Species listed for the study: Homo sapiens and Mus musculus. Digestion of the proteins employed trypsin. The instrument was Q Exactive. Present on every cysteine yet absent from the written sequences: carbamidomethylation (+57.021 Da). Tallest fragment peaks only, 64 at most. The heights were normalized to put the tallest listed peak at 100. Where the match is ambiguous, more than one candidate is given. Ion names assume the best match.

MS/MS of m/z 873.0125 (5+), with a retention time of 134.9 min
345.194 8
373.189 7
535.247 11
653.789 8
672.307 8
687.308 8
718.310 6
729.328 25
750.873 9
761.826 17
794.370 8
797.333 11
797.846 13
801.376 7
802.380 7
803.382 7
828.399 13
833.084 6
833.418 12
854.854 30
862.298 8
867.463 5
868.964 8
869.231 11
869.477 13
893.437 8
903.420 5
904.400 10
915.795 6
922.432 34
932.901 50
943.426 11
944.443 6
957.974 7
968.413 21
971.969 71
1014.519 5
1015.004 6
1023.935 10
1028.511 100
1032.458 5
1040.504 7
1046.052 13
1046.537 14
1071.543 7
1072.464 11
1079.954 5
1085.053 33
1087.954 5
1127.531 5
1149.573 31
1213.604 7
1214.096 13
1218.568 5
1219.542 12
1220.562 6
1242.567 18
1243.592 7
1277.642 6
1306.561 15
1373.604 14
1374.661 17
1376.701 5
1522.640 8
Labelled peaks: 535.247 -> y5; 672.307 -> y6 +H; 729.328 -> y7 +G; 828.399 -> y8 +V; 943.426 -> y9 +D; 1072.464 -> y10 +E; 1219.542 -> y11 +F; 1306.561 -> y12 +S; 653.789 -> y12^2+; 718.310 -> y13^2+ +E; 1522.640 -> y14 +S; 761.826 -> y14^2+; 797.333 -> y15^2+ +A; 854.854 -> y16^2+ +D; 904.400 -> y17^2+ +V; 932.901 -> y18^2+ +G; 968.413 -> y19^2+ +A; 1032.458 -> y20^2+ +Q; 1374.661 -> b11; 922.432 -> b16^2+; 971.969 -> b17^2+ +V; 1028.511 -> b18^2+ +L; 1085.053 -> b19^2+ +L; 1149.573 -> b20^2+ +E; 1213.604 -> b21^2+ +Q; 833.084 -> b22^3+ +A; 1277.642 -> b23^2+ +G; 1023.935 -> y20-NH3^2+; 1087.954 -> y21-H2O^2+; 833.418 -> b22^3+ iso1; 1214.096 -> b21^2+ iso1
Shortlist:
1) VYDVTRFLNEHPGGEEVLLEQAGVDASESFEDVGHSSDAR 99%
Modifications: none
Elemental formula: C187H282N52O69
Matched intensity: 70%
Cleavages seen: 21 of 39
Order not fixed by the main ion series: V1-H11, P12-E16, S36-R40